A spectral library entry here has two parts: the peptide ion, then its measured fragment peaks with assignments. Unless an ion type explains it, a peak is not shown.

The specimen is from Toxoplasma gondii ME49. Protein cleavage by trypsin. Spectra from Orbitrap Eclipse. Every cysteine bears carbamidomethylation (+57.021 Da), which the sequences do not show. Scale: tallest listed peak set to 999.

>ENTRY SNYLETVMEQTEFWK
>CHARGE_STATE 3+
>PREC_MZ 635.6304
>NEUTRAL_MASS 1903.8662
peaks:
104.052(373)(imm M) 120.081(245)(imm F) 130.086(184)(y1-NH3) 136.075(382)(imm Y) 147.113(290)(y1) 159.092(284)(imm W) 173.129(158)(int. TV-CO) 201.124(144)(int. TV) 202.082(875)(b2) 213.086(229)(int. ET-H2O)
231.099(159)(int. ET) 261.091(170)(int. ME) 333.192(582)(y2) 365.146(716)(b3) 478.229(182)(b4) 480.263(524)(y3) 607.278(310)(b5) 609.305(385)(y4) 690.315(324)(b6-H2O) 710.353(999)(y5)
789.373(216)(b7-H2O) 820.397(194)(y6-H2O) 821.386(583)(y6-NH3) 838.411(516)(y6) 949.445(212)(y7-H2O) 950.443(214)(y7-H2O+i) 967.456(579)(y7) 968.457(601)(y7+i) 1081.473(298)(y8-NH3) 1098.495(652)(y8)
Conf.: confident

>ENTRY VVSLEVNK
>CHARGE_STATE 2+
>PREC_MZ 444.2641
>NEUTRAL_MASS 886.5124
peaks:
84.044(49)(imm E-H2O) 84.081(112)(imm K-NH3) 86.096(999)(imm L/I) 102.055(43)(imm E) 129.102(212)(y1-H2O) 130.086(85)(y1-NH3) 147.113(223)(y1) 171.149(360)(a2) 199.144(91)(b2) 261.156(123)(y2)
330.167(110)(int. SLE) 360.225(79)(y3) 386.215(81)(y7-NH3²⁺) 489.268(51)(y4) 689.385(312)(y6) 788.447(278)(y7)
Conf.: confident

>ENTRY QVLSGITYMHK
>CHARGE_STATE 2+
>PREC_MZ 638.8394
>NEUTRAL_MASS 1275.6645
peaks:
101.071(67)(a1) 110.071(146)(imm H) 129.102(110)(y1-H2O) 130.086(43)(y1-NH3) 136.076(151)(imm Y) 147.113(100)(y1) 200.140(602)(a2) 210.124(196)(b2-H2O) 211.108(64)(b2-NH3) 228.135(318)(b2)
266.162(122)(y2-H2O) 269.108(54)(int. MH) 284.172(285)(y2) 323.209(101)(b3-H2O) 324.193(145)(b3-NH3) 341.219(91)(b3) 411.225(74)(b4-NH3) 415.214(161)(y3) 467.260(44)(b5-H2O) 468.736(160)(y8²⁺)
525.274(47)(y9²⁺) 533.222(46)(int. TYMH) 565.790(63)(b10²⁺) 578.278(128)(y4) 629.835(708)(precursor-H2O²⁺) 661.321(47)(y5-H2O) 679.323(428)(y5) 792.404(112)(y6) 844.458(69)(b8-H2O) 849.428(479)(y7)
918.449(81)(y8-H2O) 936.460(842)(y8) 975.497(143)(b9-H2O) 1031.532(115)(y9-H2O) 1049.543(999)(y9) 1148.620(56)(y10)
Conf.: confident

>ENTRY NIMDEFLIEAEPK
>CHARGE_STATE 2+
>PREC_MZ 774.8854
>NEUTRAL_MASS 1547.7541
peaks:
120.081(68)(imm F) 129.102(28)(y1-H2O) 147.113(25)(y1) 200.139(999)(a2) 226.156(42)(y2-H2O) 228.134(335)(b2) 244.166(272)(y2) 245.078(29)(int. DE) 247.075(51)(int. MD) 355.198(85)(y3-H2O)
359.175(50)(b3) 373.209(39)(y3) 376.118(52)(int. MDE) 390.201(26)(int. EFL) 392.144(66)(int. DEF) 444.245(120)(y4) 474.202(32)(b4) 505.230(81)(int. DEFL) 523.190(40)(int. MDEF) 555.276(27)(y5-H2O)
573.289(175)(y5) 603.244(39)(b5) 686.370(180)(y6) 799.455(164)(y7) 946.523(216)(y8) 1057.550(52)(y9-H2O) 1075.565(140)(y9) 1190.592(411)(y10) 1303.625(28)(y11-H2O) 1321.630(794)(y11)
Conf.: confident

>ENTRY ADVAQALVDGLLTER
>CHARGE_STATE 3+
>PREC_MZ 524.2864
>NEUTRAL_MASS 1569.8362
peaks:
143.118(56)(int. VA-CO) 157.133(40)(int. AL-CO) 159.076(56)(a2) 171.113(37)(int. VA) 175.119(168)(y1) 185.128(53)(int. AL) 187.071(77)(b2) 187.107(31)(int. DV-CO) 200.103(119)(int. AQ) 215.103(73)(int. DV)
258.145(39)(a3) 259.651(51)(y4²⁺) 271.140(107)(int. AQA) 272.125(37)(int. VDG) 284.197(32)(int. ALV) 286.140(220)(b3) 287.139(35)(y2-NH3) 299.172(64)(int. VAQ) 304.162(97)(y2) 313.188(36)(int. QAL)
357.177(123)(b4) 370.209(59)(int. VAQA) 384.223(47)(int. AQAL) 388.184(48)(y3-NH3) 399.225(54)(int. ALVD) 405.210(653)(y3) 468.210(49)(b5-NH3) 485.236(152)(b5) 500.283(57)(y4-H2O) 518.294(945)(y4)
528.278(49)(a6) 538.263(47)(b6-H2O) 539.249(59)(b6-NH3) 556.273(357)(b6) 598.834(34)(y11-H2O²⁺) 631.377(124)(y5) 641.362(35)(a7) 651.348(32)(b7-H2O) 652.335(45)(b7-NH3) 669.357(186)(b7)
688.399(630)(y6) 768.421(48)(b8) 785.415(109)(y7-H2O) 803.425(999)(y7) 884.482(100)(y8-H2O) 902.493(409)(y8) 940.471(78)(b10) 1015.575(90)(y9) 1086.610(104)(y10)
Conf.: confident